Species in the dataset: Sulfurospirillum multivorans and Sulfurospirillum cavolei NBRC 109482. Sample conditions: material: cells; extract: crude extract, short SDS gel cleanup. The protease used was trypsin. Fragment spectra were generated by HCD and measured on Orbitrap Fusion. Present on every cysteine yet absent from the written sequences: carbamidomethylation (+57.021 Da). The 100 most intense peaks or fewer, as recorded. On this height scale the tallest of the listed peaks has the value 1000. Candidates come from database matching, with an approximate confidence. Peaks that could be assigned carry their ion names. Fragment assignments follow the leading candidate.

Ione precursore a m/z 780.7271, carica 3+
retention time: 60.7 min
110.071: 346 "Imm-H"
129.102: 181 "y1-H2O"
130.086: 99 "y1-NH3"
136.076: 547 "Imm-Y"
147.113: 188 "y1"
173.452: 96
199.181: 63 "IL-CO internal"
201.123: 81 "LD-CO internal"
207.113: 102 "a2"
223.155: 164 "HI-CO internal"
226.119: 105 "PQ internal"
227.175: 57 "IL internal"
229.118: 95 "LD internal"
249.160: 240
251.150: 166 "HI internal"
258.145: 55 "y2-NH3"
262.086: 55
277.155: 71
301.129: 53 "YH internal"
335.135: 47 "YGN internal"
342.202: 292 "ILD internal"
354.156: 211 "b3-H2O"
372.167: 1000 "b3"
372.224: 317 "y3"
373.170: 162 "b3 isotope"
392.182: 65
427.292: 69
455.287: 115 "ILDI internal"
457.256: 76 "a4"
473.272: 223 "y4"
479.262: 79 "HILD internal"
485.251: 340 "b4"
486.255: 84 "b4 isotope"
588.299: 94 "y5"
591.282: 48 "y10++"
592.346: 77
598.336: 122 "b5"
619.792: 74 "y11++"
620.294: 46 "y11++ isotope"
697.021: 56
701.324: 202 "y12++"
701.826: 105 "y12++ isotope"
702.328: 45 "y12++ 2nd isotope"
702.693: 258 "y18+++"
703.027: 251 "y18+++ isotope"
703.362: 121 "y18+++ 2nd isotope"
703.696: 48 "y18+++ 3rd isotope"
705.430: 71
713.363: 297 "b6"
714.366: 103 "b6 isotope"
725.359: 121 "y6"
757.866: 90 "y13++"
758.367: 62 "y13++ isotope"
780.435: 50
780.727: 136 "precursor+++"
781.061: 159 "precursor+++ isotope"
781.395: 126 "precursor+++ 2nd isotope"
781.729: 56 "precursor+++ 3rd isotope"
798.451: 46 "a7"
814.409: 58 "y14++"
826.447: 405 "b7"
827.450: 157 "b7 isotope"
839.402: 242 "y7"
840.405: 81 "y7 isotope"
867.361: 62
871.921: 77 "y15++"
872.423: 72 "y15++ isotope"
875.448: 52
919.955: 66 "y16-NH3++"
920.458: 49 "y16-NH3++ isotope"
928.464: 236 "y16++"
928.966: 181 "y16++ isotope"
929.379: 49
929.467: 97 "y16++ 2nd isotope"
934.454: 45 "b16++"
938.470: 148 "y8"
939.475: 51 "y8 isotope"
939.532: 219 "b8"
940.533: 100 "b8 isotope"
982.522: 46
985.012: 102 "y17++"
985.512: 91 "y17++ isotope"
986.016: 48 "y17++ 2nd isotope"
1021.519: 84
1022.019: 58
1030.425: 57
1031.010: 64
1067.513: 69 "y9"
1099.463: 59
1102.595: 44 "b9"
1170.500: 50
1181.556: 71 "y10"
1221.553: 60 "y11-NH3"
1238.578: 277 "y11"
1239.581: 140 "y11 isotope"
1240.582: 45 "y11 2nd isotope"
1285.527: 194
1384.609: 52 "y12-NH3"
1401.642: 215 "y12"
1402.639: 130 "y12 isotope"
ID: AYHILDIIYGNEVNHDTPQK
Assignment confidence: 0.99
Mods: none | Share of listed intensity explained: 88% | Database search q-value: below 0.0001 | From protein: FeS oxidoreductase (SMUL_2100, A0AA86AM59) | Species: Sulfurospirillum multivorans | Neutral mass: 2339.159 Da | Residues the ladder does not order: A1-Y2, P18-Q19
Probable second peptide in the scan: YLDADDSFEMDIK (2+), giving 277.155 = b2 | 392.182 = b3 | 1099.463 = y9 | 1170.500 = y10 | 1285.527 = y11